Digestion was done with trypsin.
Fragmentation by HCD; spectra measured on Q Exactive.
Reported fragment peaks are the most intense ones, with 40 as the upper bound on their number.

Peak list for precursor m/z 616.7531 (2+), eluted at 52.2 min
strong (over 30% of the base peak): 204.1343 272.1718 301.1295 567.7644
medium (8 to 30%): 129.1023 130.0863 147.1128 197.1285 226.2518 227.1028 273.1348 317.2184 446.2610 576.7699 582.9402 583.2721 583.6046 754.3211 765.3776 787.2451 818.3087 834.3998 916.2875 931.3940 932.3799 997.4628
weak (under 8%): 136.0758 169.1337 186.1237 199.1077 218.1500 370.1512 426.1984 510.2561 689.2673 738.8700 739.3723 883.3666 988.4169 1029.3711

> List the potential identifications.
HYS(ph)FGDELGK (confidence 0.99)

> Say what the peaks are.
147.1128 y1; 204.1343 y2; 317.2184 y3; 446.2610 y4; 765.3776 y7; 932.3799 y8; 301.1295 b2; 787.2451 b6; 916.2875 b7; 1029.3711 b8; 129.1023 y1-H2O; 130.0863 y1-NH3; 186.1237 y2-H2O; 834.3998 y8-H3PO4; 997.4628 y9-H3PO4; 370.1512 b3-H3PO4; 689.2673 b6-H3PO4; 818.3087 b7-H3PO4; 931.3940 b8-H3PO4; 988.4169 b9-H3PO4; 273.1348 a2; 567.7644 p-H3PO4^2+; 136.0758 immonium Y

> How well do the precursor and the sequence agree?
With a calculated m/z of 616.7528, the error comes to +0.5 ppm.

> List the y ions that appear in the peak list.
y1, y2, y3, y4, y7 and y8.